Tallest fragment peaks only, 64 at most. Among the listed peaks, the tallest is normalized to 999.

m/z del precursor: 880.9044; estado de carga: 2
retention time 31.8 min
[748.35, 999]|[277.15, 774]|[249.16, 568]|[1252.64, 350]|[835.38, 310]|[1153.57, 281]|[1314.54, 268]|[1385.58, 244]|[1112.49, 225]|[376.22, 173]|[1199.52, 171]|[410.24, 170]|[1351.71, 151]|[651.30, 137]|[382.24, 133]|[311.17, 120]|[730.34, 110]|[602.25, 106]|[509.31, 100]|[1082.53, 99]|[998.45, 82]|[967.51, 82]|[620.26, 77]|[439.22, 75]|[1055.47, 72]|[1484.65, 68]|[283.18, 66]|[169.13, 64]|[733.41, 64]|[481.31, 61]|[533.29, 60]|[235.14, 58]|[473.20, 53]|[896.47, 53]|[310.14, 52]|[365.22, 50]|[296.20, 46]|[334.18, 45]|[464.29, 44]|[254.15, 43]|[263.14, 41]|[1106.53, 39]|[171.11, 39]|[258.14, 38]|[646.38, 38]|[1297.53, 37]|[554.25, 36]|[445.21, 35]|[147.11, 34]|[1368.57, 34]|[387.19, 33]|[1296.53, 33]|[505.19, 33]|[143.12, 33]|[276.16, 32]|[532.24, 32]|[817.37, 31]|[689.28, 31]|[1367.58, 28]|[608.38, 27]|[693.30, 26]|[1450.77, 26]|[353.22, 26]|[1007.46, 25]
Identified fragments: y1 +K = 147.11, y2 +E = 276.16, y3 +Y = 439.22, y4 +D = 554.25, y5 +P = 651.30, y6 +P = 748.35, y7 +S = 835.38, y8 +Y = 998.45, y9 +G = 1055.47, y10 +G = 1112.49, y11 +S = 1199.52, y12 +N(deam) = 1314.54, y13 +A = 1385.58, y13(2+) = 693.30, y14 +V = 1484.65, b2 +LY = 277.15, b3 +V = 376.22, y2-18 = 258.14, y6-18 = 730.34, y7-18 = 817.37, y12-18 = 1296.53, y12-17 = 1297.53, y13-18 = 1367.58, y13-17 = 1368.57, a2 = 249.16, internal VA-28 = 143.12, internal VA = 171.11, internal YV-28 = 235.14, internal YV = 263.14, internal PPD = 310.14, internal YVA = 334.18, internal YSPP = 445.21, internal PPDY = 473.20, internal PDYE = 505.19, internal PPDYE = 602.25
Likeliest peptide: LYVAN(deam)SGGYSPPDYEK
Match probability: 99%
Modifications: deamidation on N5
Chemical formula: C80H113N17O28
Precursor mass error: +0.1 ppm
Taxon: Flavobacterium johnsoniae
Residues whose order the peaks leave open: L1-Y2

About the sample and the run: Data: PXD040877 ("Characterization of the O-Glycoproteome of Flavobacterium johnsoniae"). The sample was obtained from Flavobacterium johnsoniae UW101. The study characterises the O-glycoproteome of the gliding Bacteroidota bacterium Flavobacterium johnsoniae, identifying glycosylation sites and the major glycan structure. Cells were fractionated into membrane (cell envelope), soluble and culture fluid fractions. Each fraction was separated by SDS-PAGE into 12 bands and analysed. The sample: strain: UW101; extract: SDS-PAGE gel bands, trypsin digest. Digested with trypsin. Spectra from Orbitrap Fusion Lumos.